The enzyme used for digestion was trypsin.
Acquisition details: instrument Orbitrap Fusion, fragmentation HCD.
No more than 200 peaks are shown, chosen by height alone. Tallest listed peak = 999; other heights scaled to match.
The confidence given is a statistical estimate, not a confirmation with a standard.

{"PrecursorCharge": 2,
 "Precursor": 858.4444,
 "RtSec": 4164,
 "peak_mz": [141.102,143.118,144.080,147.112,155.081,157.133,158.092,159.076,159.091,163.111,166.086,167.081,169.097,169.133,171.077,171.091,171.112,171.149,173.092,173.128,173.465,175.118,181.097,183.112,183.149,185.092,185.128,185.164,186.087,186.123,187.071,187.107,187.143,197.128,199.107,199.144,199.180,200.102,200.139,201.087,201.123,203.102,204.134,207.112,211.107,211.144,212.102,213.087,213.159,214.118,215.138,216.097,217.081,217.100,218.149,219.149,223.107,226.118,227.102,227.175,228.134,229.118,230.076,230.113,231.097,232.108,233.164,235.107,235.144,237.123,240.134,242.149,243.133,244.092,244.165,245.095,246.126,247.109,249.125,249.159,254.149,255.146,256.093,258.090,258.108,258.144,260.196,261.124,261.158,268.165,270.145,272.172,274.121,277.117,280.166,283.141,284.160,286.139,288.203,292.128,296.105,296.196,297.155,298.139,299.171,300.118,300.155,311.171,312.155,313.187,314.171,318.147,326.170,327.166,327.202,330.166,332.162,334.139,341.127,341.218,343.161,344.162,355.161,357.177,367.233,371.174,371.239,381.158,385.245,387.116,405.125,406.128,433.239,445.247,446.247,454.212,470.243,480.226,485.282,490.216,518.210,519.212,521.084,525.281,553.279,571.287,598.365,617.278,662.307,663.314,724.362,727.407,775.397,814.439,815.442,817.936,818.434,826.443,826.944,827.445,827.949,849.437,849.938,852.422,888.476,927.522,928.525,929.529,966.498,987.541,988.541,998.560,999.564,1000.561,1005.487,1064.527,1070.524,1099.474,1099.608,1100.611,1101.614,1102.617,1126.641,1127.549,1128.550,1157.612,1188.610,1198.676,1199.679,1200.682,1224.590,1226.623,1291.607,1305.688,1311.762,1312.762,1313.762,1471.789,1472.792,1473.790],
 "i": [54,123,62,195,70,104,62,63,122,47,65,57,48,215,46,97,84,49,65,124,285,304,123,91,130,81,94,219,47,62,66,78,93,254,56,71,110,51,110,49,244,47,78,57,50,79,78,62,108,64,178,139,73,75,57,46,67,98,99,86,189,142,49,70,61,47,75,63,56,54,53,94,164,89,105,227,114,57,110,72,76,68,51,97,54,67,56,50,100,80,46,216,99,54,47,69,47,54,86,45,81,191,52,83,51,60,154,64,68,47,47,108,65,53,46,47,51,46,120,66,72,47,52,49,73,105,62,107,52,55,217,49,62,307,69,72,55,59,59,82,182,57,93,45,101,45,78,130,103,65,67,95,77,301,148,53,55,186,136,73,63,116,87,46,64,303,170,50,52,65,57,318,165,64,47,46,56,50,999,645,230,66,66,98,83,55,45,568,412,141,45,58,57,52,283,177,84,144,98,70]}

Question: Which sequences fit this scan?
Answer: M[+15.9949]PC[+57.0215]LVTALSELNVPR (99%)

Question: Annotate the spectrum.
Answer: y_10 at 1099.608 | y_10+i at 1100.611 | y_11 at 1198.676 | y_11+i at 1199.679 | y_9 at 998.560 | y_1 at 175.118 | y_8 at 927.522 | y_7 at 814.439 | y_12 at 1311.762 | y_10+2i at 1101.614 | b_2 at 245.095 | b_3 at 405.125 | y_2 at 272.172 | prec-64(2+) at 826.443 | b_4 at 518.210 | y_12+i at 1312.762 | y_8+i at 928.525 | y_9+i at 999.564 | y_7+i at 815.442 | y_13 at 1471.789 | y_11+2i at 1200.682 | prec-64(2+)+i at 826.944 | b_5 at 617.278 | b_2-64 at 181.097 | b_3-64 at 341.127 | prec-18(2+) at 849.437 | int. PC[+57.0215]L at 371.174 | b_5-64 at 553.279 | y_13+i at 1472.792 | y_6 at 727.407 | prec-18(2+)+i at 849.938 | y_12+2i at 1313.762 | a_4 at 490.216 | y_5 at 598.365 | prec-64(2+)+2i at 827.445 | b_4-64 at 454.212 | y_13+2i at 1473.790 | y_2-17 at 255.146 | int. LSE-18 at 312.155 | y_10+3i at 1102.617 | y_9+2i at 1000.561 | int. NVP at 311.171 | prec-64(2+)+3i at 827.949 | y_3 at 371.239 | y_1-17 at 158.092 | y_4 at 485.282 | b_4+i at 519.212 | b_3-18 at 387.116 | int. PC[+57.0215]LV at 470.243 | int. LVTA at 385.245 | y_8+2i at 929.529 | b_3+i at 406.128 | int. ELN at 357.177 | int. LSE at 330.166 | int. LNV at 327.202 | int. PC[+57.0215]LVT at 571.287

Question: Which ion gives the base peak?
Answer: m/z 1099.608 represents y_10, namely the last 10 residues (TALSELNVPR), charge 1+.

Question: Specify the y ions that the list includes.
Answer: y1, y2, y3, y4, y5, y6, y7, y8, y9, y10, y11, y12 and y13.

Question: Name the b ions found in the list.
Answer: b2, b3, b4 and b5.